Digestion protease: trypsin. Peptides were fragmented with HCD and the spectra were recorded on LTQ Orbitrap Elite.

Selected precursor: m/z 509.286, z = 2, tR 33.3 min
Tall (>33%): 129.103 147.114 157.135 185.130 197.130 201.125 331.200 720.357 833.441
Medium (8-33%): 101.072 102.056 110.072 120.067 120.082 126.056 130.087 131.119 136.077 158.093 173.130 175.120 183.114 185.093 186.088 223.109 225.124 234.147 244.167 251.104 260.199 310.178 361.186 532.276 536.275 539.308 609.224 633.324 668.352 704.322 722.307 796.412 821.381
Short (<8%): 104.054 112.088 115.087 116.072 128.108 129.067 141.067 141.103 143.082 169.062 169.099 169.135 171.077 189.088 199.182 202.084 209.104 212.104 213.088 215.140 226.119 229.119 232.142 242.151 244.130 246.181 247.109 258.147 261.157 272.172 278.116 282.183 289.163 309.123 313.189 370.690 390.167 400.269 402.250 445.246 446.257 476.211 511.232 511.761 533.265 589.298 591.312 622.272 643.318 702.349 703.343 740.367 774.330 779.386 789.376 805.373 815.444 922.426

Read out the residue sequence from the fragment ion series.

The precursor, m/z 509.286 with charge state 2+, has neutral mass 1016.557 Da.

y series, C-terminal residue first, counted from water plus a proton (19.018):
y1 147.114: +128.096 = K
y2 234.147: +87.033 = S
y3 331.200: +97.053 = P
y4 445.246: +114.046 = N
y5 532.276: +87.030 = S
y6 633.324: +101.048 = T
y7 720.357: +87.033 = S
y8 833.441: +113.084 = L/I
Delta (MH+ - last y): 184.12 = a gap, perhaps A + L/I

From these steps alone: <gap 184.12>LSTSNPSK. Each L may be isoleucine.

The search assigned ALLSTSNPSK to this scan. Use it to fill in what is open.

Gap 184.12 -> AL (184.121)
The peptide's calculated mass is 1016.550 Da.

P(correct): 99%
Ion assignments: {"a2+": 157.135, "y1-H2O+": 129.103, "y7+": 720.357, "b2+": 185.130, "y3+": 331.200, "y1+": 147.114, "y8+": 833.441, "y6+": 633.324, "y1-NH3+": 130.087, "y5+": 532.276, "y2+": 234.147, "y4+": 445.246, "y3-H2O+": 313.189, "y7-H2O+": 702.349, "internal-STSN": 390.167}